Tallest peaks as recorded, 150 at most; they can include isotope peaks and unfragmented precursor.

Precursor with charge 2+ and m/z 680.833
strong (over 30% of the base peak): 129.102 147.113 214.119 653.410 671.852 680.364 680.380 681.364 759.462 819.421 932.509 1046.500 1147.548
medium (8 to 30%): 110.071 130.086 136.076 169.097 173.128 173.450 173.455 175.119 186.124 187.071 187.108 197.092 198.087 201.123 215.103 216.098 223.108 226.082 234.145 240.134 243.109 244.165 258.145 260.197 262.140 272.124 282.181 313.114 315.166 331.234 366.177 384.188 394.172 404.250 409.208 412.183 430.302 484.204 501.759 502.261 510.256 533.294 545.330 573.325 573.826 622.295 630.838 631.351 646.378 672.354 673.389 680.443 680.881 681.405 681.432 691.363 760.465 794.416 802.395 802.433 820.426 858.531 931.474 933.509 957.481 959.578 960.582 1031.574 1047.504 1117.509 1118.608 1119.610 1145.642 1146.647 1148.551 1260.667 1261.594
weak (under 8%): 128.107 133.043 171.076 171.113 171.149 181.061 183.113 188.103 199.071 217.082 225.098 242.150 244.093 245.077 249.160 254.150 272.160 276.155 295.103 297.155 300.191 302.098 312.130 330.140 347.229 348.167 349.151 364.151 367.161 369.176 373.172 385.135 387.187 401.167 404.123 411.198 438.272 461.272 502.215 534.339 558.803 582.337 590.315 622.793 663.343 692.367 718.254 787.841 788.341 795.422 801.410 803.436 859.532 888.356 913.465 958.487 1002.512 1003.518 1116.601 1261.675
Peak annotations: y(1) at 147.113; y(2) at 260.197; y(3) at 331.234; y(4) at 430.302; y(5) at 545.330; y(6) at 673.389; y(7) at 802.433; y(8) at 931.474; y(9) at 1046.500; y(10) at 1147.548; y(11) at 1261.594; b(2) at 214.119; b(3) at 315.166; y(1)-H2O at 129.102; y(1)-NH3 at 130.086; y(8)-H2O at 913.465; y(11)-H2O 2+ at 622.295; b(2)-NH3 at 197.092; b(3)-H2O at 297.155; b(4)-H2O at 412.183; a(2) at 186.124; y(11)-H2O 2+ isotope at 622.793; y(7) isotope at 803.436; y(9) isotope at 1047.504; y(10) isotope at 1148.551
Sequence: VNTDEEQDVAIK (prob. 99%)
Calculated monoisotopic mass: 1359.6518 Da | Matched intensity: 24% | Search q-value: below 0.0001
Another precursor seems to contribute: VDGETVLIEKEK (2+, m/z 680.38): b(2) at 215.103; b(3) at 272.124; y(2) at 276.155; b(4) at 401.167; y(3) at 404.250; b(5) at 502.215; y(4) at 533.294; y(5) at 646.378; y(6) at 759.462; y(7) at 858.531; y(8) at 959.578; y(10) at 1145.642; y(11) at 1260.667

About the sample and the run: The study's record names Sulfurospirillum multivorans and Sulfurospirillum cavolei NBRC 109482. The sample: material: cells; extract: crude extract, short SDS gel cleanup. Digested with trypsin. Instrument and fragmentation method: Orbitrap Fusion, HCD.